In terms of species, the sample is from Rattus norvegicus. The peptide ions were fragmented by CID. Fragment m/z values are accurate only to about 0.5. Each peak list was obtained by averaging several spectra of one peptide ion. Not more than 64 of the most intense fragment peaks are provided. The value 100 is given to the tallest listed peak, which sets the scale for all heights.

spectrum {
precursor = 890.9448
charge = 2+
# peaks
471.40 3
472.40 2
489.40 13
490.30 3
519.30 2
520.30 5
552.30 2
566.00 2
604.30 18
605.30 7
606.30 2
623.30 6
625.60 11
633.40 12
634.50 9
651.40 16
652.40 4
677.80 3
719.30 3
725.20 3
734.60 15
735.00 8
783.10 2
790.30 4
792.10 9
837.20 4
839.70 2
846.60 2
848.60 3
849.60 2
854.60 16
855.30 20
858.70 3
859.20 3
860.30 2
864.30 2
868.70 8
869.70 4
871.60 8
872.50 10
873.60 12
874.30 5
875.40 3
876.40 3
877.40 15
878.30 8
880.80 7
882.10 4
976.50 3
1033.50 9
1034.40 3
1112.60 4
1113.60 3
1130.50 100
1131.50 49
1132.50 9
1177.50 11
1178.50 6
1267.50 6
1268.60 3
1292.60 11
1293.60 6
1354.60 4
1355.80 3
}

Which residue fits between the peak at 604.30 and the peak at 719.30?
The step is 115.00; aspartate (D) has residue mass 115.03 and matches it.

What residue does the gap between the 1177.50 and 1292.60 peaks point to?
A difference of 115.10 is observed; it matches aspartate (D), residue mass 115.03.

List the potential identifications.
{"VVDLSHPGVSADDQVSR": "almost certain"}

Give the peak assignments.
489.40 [y4]; 604.30 [y5]; 719.30 [y6]; 790.30 [y7]; 877.40 [y8]; 976.50 [y9]; 1033.50 [y10]; 1130.50 [y11]; 1267.50 [y12]; 1354.60 [y13]; 677.80 [y13²⁺]; 734.60 [y14²⁺]; 792.10 [y15²⁺]; 651.40 [b6]; 1177.50 [b12]; 1292.60 [b13]; 1112.60 [y11-H2O]; 633.40 [b6-H2O]; 623.30 [a6]; 490.30 [y4+i]; 605.30 [y5+i]; 652.40 [b6+i]; 878.30 [y8+i]; 1034.40 [y10+i]; 1131.50 [y11+i]; 1178.50 [b12+i]; 1268.60 [y12+i]; 1293.60 [b13+i]

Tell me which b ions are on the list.
b6, b12 and b13.

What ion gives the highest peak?
m/z 1130.50: y11, the last 11 residues (PGVSADDQVSR), charge 1+.